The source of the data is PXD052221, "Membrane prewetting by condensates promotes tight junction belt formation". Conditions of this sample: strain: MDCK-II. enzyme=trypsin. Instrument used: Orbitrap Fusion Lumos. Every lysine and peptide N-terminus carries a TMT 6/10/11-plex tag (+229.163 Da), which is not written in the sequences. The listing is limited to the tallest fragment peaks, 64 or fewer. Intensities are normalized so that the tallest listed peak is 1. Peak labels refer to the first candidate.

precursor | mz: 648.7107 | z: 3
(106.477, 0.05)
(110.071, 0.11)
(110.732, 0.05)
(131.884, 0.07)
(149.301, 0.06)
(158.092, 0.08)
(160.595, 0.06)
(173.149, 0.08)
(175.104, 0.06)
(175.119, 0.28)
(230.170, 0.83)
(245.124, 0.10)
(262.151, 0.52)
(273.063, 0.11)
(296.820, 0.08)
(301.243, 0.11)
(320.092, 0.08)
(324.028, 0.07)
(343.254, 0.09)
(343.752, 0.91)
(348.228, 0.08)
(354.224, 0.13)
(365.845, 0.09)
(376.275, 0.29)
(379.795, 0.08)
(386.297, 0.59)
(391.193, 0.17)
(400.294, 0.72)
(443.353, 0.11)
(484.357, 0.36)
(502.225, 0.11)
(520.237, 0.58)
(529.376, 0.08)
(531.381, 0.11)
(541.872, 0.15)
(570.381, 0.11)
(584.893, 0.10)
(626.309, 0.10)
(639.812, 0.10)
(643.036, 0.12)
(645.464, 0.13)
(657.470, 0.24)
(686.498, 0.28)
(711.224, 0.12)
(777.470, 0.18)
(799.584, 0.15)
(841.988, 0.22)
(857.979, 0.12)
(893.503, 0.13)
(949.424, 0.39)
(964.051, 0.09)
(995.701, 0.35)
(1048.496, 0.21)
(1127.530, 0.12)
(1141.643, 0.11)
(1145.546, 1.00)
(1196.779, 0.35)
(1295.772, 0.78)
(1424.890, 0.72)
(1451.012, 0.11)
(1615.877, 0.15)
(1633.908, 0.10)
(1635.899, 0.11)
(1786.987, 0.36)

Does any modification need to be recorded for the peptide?
No, none.

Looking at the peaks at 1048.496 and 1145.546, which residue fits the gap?
For a gap of 97.050, the match is proline (P), with residue mass 97.053.

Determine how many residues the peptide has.
The peptide has 13 residues.

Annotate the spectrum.
y1 175.119 | y2 262.151 | y3 391.193 | y4 520.237 | y8 949.424 | y9 1048.496 | y10 1145.546 | y12 1615.877 | b2 686.498 | b2(2+) 343.752 | b3 799.584 | b3(2+) 400.294 | b5 995.701 | b6(2+) 541.872 | b7 1196.779 | b9 1424.890 | b10(2+) 777.470 | b11(2+) 841.988 | y1-NH3 158.092 | y2-NH3 245.124 | y4-H2O 502.225 | y10-H2O 1127.530 | a1 301.243 | prec-NH3(3+) 643.036 | cleaved tag 230.170

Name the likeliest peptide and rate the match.
VKIPVSNLDEESR
Confidence in the match: 99%

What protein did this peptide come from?
NHS like 1 (NHSL1, A0A8I3N920), residues 92 to 104.

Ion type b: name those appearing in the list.
b2, b3, b5, b6, b7, b9, b10 and b11.

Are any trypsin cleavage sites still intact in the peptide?
The peptide has 1, after K2.

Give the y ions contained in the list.
y1, y2, y3, y4, y8, y9, y10 and y12.